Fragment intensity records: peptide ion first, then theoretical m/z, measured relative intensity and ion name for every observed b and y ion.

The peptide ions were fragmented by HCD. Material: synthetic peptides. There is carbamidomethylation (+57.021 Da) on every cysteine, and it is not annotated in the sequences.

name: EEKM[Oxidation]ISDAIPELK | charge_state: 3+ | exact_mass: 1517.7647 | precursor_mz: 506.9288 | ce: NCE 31
147.113; 17% y1
243.650; 12% y4++
259.092; 1% b2
260.197; 23% y2
300.192; 1% y5++
387.187; 2% b3
389.239; 3% y3
425.187; 2% b7++
460.705; 1% b8++
486.292; 100% y4
599.376; 8% y5
630.295; 2% b11++
630.847; 2% y11++
647.307; 2% b5
670.413; 9% y6
785.440; 13% y7
849.366; 2% b7
872.472; 4% y8
920.403; 5% b8
//

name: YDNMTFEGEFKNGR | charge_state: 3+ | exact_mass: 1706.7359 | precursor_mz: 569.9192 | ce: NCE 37
175.119; 29% y1
232.140; 16% y2
279.098; 39% b2
311.177; 10% y5++
346.183; 35% y3
393.140; 20% b3
404.209; 20% y7++
468.730; 14% y8++
474.278; 31% y4
542.265; 25% y9++
592.788; 19% y10++
621.347; 46% y5
658.309; 5% y11++
715.330; 2% y12++
750.389; 14% y6
772.844; 2% y13++
807.411; 100% y7
936.453; 62% y8
1083.522; 44% y9
1184.569; 25% y10
1315.610; 3% y11
//

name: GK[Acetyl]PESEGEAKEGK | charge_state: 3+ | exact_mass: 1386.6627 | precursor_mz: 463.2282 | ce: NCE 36
147.113; 10% y1
204.134; 41% y2
228.134; 83% b2
266.658; 6% y5++
333.177; 27% y3
359.690; 4% y7++
424.211; 1% y8++
461.272; 29% y4
467.727; 8% y9++
532.309; 38% y5
580.775; 51% y11++
661.352; 8% y6
718.373; 55% y7
847.416; 16% y8
934.448; 100% y9
1063.490; 44% y10
//

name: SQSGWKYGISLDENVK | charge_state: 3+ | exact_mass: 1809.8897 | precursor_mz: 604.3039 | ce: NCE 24
147.113; 2% y1
216.098; 30% b2
303.130; 4% b3
359.193; 2% y6++
402.709; 4% y7++
447.709; 1% b8++
459.251; 2% y8++
489.267; 3% y4
546.231; 2% b5
547.767; 1% b10++
569.293; 3% y10++
633.340; 5% y11++
717.378; 7% y6
726.380; 5% y12++
754.891; 18% y13++
798.407; 100% y14++
804.410; 20% y7
894.410; 5% b8
917.494; 2% y8
974.515; 4% y9
1007.495; 4% b9
1137.579; 4% y10
//

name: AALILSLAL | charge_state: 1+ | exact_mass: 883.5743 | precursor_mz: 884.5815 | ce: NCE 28
143.081; 8% b2
256.166; 37% b3
369.250; 75% b4
482.334; 72% b5
516.339; 15% y5
569.366; 100% b6
629.423; 7% y6
682.450; 82% b7
753.487; 80% b8
//

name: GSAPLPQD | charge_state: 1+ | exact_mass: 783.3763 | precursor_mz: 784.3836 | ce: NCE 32
262.103; 3% y2
313.151; 5% b4
359.156; 100% y3
426.235; 5% b5
472.240; 2% y4
569.293; 25% y5
640.330; 5% y6
651.346; 2% b7
//

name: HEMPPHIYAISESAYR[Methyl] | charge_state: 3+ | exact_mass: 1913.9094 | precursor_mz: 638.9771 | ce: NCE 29
189.135; 4% y1
267.109; 5% b2
365.160; 39% b6++
398.149; 2% b3
421.703; 16% b7++
503.234; 8% b8++
510.267; 4% y4
538.753; 16% b9++
592.255; 6% b5
595.295; 2% b10++
639.310; 100% y5
726.342; 13% y6
729.314; 7% b6
759.391; 4% y13++
824.911; 1% y14++
839.426; 12% y7
889.433; 1% y15++
910.463; 14% y8
1073.526; 24% y9
1186.610; 3% y10
//

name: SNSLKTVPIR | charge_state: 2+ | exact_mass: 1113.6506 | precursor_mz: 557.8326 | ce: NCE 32
175.119; 21% y1
202.082; 35% b2
288.203; 1% y2
289.114; 41% b3
357.237; 11% y6++
385.256; 37% y3
402.198; 5% b4
413.779; 4% y7++
457.295; 24% y8++
484.324; 21% y4
514.317; 10% y9++
530.293; 3% b5
585.372; 100% y5
631.341; 6% b6
713.467; 71% y6
730.409; 6% b7
826.551; 20% y7
913.583; 19% y8
//